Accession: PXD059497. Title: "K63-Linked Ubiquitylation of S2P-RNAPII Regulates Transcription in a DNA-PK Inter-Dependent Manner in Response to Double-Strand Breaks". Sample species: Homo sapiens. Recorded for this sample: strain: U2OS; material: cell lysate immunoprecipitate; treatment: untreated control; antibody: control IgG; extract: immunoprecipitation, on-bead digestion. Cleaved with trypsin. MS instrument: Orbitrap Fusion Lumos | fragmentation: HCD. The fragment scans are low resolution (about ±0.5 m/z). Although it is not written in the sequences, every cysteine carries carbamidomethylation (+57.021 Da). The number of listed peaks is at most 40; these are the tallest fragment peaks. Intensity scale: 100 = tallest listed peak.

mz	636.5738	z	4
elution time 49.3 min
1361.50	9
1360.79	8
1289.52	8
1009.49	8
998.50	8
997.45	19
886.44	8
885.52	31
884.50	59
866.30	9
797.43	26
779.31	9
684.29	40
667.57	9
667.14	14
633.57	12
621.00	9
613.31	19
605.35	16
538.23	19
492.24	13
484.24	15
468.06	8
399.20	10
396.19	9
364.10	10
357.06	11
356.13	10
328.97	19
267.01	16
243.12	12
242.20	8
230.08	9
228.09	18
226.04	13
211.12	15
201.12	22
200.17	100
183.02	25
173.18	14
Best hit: NLENTQNQIKAEYISLAEHEAK
Confidence: very likely, 90%
PTMs: none | Elemental formula: C109H175N31O39 | Calculated mass: 2542.2663 Da | Precursor mass error: -0.1 ppm | Intensity explained: 58% | Protein: Uveal autoantigen with coiled-coil domains and ankyrin repeats (UACA, Q9BZF9) | Observed mass: 2542.266 Da | Order not fixed by the main ion series: N1-L2, N4-K10, E12-Y13, H19-K22
Peak identities:
1361.50	9 [?]
1360.79	8 [y12]
1289.52	8 [y11]
1009.49	8 [?]
998.50	8 [y9 iso1]
997.45	19 [y9]
886.44	8 [?]
885.52	31 [y8 iso1]
884.50	59 [y8]
866.30	9 [?]
797.43	26 [y7]
779.31	9 [y7-H2O]
684.29	40 [y6]
667.57	9 [?]
667.14	14 [?]
633.57	12 [?]
621.00	9 [?]
613.31	19 [y5]
605.35	16 [?]
538.23	19 [?]
492.24	13 [?]
484.24	15 [y4]
468.06	8 [?]
399.20	10 [y7^2]
396.19	9 [?]
364.10	10 [?]
357.06	11 [b3]
356.13	10 [?]
328.97	19 [?]
267.01	16 [?]
243.12	12 [y4^2]
242.20	8 [?]
230.08	9 [?]
228.09	18 [b2]
226.04	13 [?]
211.12	15 [b2-NH3]
201.12	22 [?]
200.17	100 [a2 or y2-H2O]
183.02	25 [?]
173.18	14 [?]